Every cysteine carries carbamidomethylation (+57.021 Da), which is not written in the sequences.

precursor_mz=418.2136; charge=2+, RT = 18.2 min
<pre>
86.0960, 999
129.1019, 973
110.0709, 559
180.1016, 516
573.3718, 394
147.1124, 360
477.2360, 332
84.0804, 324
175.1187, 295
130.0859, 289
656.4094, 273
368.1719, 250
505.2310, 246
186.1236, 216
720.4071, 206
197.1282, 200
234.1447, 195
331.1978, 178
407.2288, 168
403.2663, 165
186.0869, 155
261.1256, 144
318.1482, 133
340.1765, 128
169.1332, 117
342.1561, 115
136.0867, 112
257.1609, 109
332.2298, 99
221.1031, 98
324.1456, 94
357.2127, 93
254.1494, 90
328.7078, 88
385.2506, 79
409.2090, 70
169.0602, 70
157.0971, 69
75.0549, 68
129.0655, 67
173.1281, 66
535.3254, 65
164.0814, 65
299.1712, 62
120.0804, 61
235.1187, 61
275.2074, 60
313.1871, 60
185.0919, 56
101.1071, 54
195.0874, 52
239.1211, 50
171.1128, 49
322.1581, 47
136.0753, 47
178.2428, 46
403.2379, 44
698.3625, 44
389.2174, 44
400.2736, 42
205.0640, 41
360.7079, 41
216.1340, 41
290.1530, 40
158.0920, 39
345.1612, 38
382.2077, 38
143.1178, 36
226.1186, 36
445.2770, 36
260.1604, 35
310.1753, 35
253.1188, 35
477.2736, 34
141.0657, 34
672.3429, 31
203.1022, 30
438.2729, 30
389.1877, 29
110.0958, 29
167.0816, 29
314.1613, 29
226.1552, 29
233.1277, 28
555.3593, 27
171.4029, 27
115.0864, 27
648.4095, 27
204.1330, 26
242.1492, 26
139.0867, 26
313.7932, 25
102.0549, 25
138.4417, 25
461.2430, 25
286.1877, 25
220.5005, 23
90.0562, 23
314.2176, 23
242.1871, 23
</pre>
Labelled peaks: 147.1124 y1, 234.1447 y2, 331.1978 y3, 672.3429 y6, 164.0814 b1, 221.1031 b2, 368.1719 b3, 505.2310 b4, 253.1188 b4(2+), 345.1612 b6(2+), 129.1019 y1-18, 130.0859 y1-17, 216.1340 y2-18, 313.1871 y3-18, 226.1186 y4-17(2+), 136.0867 a1, 340.1765 a3, 477.2360 a4, 409.2090 prec-18(2+), 342.1561 internal-GFH, 84.0804 imm K-17, 101.1071 imm K, 110.0709 imm H, 120.0804 imm F
Candidate: [Delta:H(2)C(2)]-HGFHPSK, probability 85% / something unlisted, probability 15%
Theoretical neutral mass: 834.4137 Da; Error: -1.2 ppm; Bond coverage: 6 of 6; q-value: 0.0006; Measured neutral mass: 834.413 Da; Stretches of unproven order: none

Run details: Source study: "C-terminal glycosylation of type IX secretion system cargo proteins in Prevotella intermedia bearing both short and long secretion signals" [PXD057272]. Source species: Prevotella intermedia ATCC 25611 = DSM 20706. Experimental condition: strain: ATCC 25611; medium: brain-heart infusion and tryptic soy broth with hemin, vitamin K and cysteine; time: 24 h growth. The protease used was trypsin. MS used: Orbitrap Fusion Lumos.